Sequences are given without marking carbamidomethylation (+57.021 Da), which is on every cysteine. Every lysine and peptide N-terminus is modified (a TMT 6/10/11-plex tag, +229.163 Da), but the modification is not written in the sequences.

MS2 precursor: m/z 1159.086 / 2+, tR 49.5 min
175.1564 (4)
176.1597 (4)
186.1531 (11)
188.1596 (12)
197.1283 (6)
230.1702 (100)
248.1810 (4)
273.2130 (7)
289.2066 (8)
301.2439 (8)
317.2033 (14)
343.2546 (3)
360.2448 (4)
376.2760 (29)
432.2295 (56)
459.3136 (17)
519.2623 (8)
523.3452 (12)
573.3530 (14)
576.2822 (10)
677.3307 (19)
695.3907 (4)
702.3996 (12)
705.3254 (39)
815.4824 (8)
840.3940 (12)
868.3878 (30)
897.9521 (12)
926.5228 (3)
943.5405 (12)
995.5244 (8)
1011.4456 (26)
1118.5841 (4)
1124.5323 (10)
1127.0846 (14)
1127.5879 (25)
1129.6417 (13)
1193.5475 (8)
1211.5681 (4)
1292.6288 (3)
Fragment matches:
m/z 376.2760: y(1) +K
m/z 317.2033: b(1) +S
m/z 432.2295: b(2) +D
m/z 519.2623: b(3) +S
m/z 576.2822: b(4) +G
m/z 705.3254: b(5) +E
m/z 868.3878: b(6) +Y
m/z 1011.4456: b(7) +E[+14.0157]
m/z 1124.5323: b(8) +L
m/z 1211.5681: b(9) +S
m/z 459.3136: y(2)-CH4SO
m/z 573.3530: y(3)-CH4SO
m/z 702.3996: y(4)-CH4SO
m/z 815.4824: y(5)-CH4SO
m/z 943.5405: y(6)-CH4SO
m/z 1129.6417: y(8)-CH4SO
m/z 1193.5475: b(9)-H2O
m/z 1292.6288: b(10)-H2O
m/z 289.2066: a(1)
m/z 677.3307: a(5)
m/z 840.3940: a(6)
m/z 1127.0846: precursor-CH4SO++
m/z 230.1702: intact tag
m/z 1127.5879: precursor-CH4SO++ M+1
Potential peptides:
1) SDSGEYE[+14.0157]LSVQIENM[+15.9949]K	0.90
Modified residues: methylation on E7 and oxidation on M15 | Chemical formula: C93[13C]8H163N21[15N]2O36S | Monoisotopic mass: 2316.1561 Da | Explained intensity: 82% | Backbone bonds with an ion: 10 of 15 | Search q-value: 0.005 | Protein's organism: Mus musculus | Residues whose order the peaks leave open: V10-M15

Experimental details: The sample derives from Mus musculus. Conditions of this sample: strain: C57BL/6 background; material: tibialis anterior muscle; health: mixed: healthy and Duchenne muscular dystrophy models; time: 16 weeks of age; multiplexed genotypes: wild type, mdx, mdx52 (3 mice each); fraction: IEF fraction 22. Proteolysis was carried out with trypsin. Tandem mass spectra were obtained on Q Exactive by means of HCD fragmentation.